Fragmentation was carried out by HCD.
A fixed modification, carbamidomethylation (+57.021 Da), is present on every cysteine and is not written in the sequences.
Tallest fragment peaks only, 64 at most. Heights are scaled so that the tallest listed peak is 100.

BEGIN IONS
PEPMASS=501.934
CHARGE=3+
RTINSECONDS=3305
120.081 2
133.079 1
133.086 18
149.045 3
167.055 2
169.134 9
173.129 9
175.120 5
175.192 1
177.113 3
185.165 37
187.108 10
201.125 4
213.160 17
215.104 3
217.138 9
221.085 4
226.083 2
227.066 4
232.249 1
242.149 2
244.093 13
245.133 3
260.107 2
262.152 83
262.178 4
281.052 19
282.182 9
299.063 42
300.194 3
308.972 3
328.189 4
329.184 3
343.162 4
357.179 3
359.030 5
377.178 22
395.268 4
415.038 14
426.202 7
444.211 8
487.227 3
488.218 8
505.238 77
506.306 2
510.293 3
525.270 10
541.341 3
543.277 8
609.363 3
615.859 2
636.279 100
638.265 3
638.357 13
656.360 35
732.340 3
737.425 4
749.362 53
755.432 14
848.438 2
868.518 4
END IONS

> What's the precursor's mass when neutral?
Result 1502.780 Da; calc: (m/z − 1.00728) × 3.

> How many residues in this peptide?
Length: 13 residues.

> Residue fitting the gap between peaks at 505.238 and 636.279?
The gap equals 131.041 and corresponds to methionine (M), which has a residue mass of 131.040.

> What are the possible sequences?
IVSLQDVLMQDSR, very strong

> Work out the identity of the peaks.
173.129 -> internal SL-28, 175.120 -> y1, 185.165 -> a2, 187.108 -> internal VS, 201.125 -> internal SL, 213.160 -> b2, 215.104 -> internal DV, 217.138 -> internal LM-28, 242.149 -> internal LQ, 244.093 -> internal QD, 245.133 -> internal LM, 260.107 -> internal MQ, 262.152 -> y2, 282.182 -> b3-18, 300.194 -> b3, 328.189 -> internal DVL, 329.184 -> internal SLQ, 343.162 -> internal QDV, 357.179 -> internal LQD, 377.178 -> y3, 395.268 -> b4-18, 444.211 -> internal SLQD, 487.227 -> y4-18, 488.218 -> internal LMQD, 505.238 -> y4, 541.341 -> b5, 636.279 -> y5, 638.357 -> b6-18, 656.360 -> b6, 732.340 -> y6-17, 737.425 -> b7-18, 749.362 -> y6, 755.432 -> b7, 848.438 -> y7, 868.518 -> b8